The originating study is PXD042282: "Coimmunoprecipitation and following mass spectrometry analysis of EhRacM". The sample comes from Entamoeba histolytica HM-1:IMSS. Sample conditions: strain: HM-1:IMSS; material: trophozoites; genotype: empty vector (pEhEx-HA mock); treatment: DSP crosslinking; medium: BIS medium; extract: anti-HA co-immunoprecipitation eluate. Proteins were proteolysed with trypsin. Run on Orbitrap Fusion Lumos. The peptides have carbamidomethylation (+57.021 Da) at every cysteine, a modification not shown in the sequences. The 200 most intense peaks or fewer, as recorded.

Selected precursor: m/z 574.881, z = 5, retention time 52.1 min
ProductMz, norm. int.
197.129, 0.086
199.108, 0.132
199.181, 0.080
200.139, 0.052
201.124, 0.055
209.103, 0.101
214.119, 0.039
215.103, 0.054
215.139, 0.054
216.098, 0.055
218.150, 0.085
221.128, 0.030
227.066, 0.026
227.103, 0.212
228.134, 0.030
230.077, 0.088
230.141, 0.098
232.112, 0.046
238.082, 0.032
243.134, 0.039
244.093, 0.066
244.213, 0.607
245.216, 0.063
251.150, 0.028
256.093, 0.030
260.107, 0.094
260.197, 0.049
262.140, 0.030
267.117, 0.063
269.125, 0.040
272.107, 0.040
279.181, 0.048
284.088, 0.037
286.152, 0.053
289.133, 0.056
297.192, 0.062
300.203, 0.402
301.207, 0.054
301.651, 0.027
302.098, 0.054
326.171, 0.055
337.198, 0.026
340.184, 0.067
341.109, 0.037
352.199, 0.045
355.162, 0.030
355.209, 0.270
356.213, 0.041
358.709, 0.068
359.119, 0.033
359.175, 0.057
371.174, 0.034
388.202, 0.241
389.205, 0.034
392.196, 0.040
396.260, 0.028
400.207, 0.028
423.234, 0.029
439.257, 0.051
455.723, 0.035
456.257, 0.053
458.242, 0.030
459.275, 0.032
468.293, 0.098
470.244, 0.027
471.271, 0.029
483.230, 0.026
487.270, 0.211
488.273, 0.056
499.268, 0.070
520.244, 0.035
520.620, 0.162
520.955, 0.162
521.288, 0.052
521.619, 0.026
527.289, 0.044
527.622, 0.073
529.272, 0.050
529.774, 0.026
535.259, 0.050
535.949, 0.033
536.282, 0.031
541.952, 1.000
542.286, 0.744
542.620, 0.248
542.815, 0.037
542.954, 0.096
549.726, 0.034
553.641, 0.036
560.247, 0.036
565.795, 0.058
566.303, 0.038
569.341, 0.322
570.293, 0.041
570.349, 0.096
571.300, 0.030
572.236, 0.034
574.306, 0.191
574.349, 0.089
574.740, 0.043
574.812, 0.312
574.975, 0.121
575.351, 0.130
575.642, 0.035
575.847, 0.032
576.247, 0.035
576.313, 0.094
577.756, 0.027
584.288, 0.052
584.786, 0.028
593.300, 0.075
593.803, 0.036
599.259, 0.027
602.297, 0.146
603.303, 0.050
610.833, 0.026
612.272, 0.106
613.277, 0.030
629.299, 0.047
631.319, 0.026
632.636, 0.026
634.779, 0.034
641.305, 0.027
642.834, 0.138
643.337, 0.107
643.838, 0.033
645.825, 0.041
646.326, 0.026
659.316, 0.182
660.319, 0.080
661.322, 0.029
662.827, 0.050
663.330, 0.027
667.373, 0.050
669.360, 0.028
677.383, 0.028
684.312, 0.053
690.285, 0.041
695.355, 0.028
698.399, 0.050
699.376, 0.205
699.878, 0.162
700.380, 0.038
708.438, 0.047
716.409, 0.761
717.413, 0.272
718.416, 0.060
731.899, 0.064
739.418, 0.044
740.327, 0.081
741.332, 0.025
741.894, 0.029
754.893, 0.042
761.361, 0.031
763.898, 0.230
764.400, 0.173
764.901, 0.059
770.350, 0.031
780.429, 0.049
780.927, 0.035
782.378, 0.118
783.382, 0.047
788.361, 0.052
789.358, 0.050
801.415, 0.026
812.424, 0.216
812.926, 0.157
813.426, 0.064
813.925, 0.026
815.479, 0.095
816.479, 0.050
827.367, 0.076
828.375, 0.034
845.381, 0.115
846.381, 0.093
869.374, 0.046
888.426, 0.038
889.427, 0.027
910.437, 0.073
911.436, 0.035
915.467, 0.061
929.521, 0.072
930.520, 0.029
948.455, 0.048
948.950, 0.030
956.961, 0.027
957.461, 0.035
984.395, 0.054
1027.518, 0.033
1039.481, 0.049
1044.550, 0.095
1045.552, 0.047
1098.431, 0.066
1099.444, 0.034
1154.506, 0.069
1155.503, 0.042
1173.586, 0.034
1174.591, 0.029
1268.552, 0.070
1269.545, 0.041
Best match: KCVVDGEGIERPNDQEDNVFTIHAK, secure
Modified residues: only the fixed ones
Formula: C121H192N36O43S
Cleavages seen: 17 of 24
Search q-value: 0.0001
Observed mass: 2869.369 Da
Residues the ladder does not order: K1-C2, E10-Q15, A24-K25
Fragment annotation:
| m/z | ion |
|---|---|
| 218.150 | y2+ |
| 355.209 | y3+ |
| 468.293 | y4+ |
| 569.341 | y5+ |
| 716.409 | y6+ |
| 358.709 | y6++ |
| 815.479 | y7+ |
| 929.521 | y8+ |
| 1044.550 | y9+ |
| 1173.586 | y10+ |
| 956.961 | y16++ |
| 289.133 | b2+ |
| 388.202 | b3+ |
| 487.270 | b4+ |
| 602.297 | b5+ |
| 301.651 | b5++ |
| 659.316 | b6+ |
| 788.361 | b7+ |
| 845.381 | b8+ |
| 200.139 | y2-H2O+ |
| 201.124 | y2-NH3+ |
| 337.198 | y3-H2O+ |
| 698.399 | y6-H2O+ |
| 699.376 | y6-NH3+ |
| 456.257 | y8-H2O++ |
| 1027.518 | y9-NH3+ |
| 948.455 | y16-NH3++ |
| 272.107 | b2-NH3+ |
| 371.174 | b3-NH3+ |
| 470.244 | b4-NH3+ |
| 584.288 | b5-H2O+ |
| 641.305 | b6-H2O+ |
| 770.350 | b7-H2O+ |
| 827.367 | b8-H2O+ |
| 459.275 | a4+ |
| 574.306 | a5+ |
| 631.319 | a6+ |
| 957.461 | parent+++ |
| 244.093 | internal-GEG |
| 284.088 | internal-DGE-H2O |
| 302.098 | internal-DGE |
| 341.109 | internal-EDN-H2O |
| 352.199 | internal-TIH |
| 359.119 | internal-EDN |
| 359.175 | internal-CVV |
| 423.234 | internal-TIHA |
| 483.230 | internal-RPND |
| 499.268 | internal-FTIH |
| 356.213 | y3+ isotope |
| 389.205 | b3+ isotope |
| 488.273 | b4+ isotope |
| 570.349 | y5+ isotope |
| 603.303 | b5+ isotope |
| 660.319 | b6+ isotope |
| 661.322 | b6+ 2nd isotope |
| 700.380 | y6-NH3+ isotope |
| 717.413 | y6+ isotope |
| 718.416 | y6+ 2nd isotope |
| 789.358 | b7+ isotope |
| 816.479 | y7+ isotope |
| 828.375 | b8-H2O+ isotope |
| 846.381 | b8+ isotope |
| 930.520 | y8+ isotope |
| 948.950 | y16-NH3++ isotope |
| 1045.552 | y9+ isotope |
| 1174.591 | y10+ isotope |